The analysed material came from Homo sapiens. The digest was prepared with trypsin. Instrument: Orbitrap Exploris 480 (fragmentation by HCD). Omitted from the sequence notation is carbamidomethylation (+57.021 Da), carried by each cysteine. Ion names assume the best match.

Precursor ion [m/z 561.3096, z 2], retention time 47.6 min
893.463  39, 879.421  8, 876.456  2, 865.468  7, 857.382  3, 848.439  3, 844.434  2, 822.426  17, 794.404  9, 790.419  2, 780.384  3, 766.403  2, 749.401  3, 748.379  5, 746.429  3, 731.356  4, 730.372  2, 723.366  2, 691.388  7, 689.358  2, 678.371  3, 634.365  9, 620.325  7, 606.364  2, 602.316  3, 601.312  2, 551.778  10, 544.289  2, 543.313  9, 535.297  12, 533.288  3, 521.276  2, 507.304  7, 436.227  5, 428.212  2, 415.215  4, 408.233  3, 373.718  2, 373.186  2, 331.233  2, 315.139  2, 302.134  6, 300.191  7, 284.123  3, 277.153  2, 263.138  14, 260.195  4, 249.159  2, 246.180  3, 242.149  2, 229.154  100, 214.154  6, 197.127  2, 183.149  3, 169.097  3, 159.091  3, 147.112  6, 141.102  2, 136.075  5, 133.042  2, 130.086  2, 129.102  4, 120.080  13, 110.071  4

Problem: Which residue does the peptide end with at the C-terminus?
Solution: The residue is leucine or isoleucine (L/I).

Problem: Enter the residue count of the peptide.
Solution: Length: 11 residues.

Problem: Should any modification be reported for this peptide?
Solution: None.

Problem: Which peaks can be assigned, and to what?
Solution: 229.154 = y2+ | 300.191 = y3+ | 436.227 = b4+ | 535.297 = b5+ | 634.365 = b6+ | 691.388 = b7+ | 822.426 = b8+ | 893.463 = b9+ | 408.233 = a4+ | 507.304 = a5+ | 865.468 = a9+ | 141.102 = int. AP-CO | 169.097 = int. AP | 110.071 = H immonium

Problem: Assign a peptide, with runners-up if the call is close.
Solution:
1. LGQHVVGMAPL: 0.99

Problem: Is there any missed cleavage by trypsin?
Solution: It has none.

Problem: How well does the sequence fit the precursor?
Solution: Theory gives m/z 561.3104; the error is then -1.5 ppm.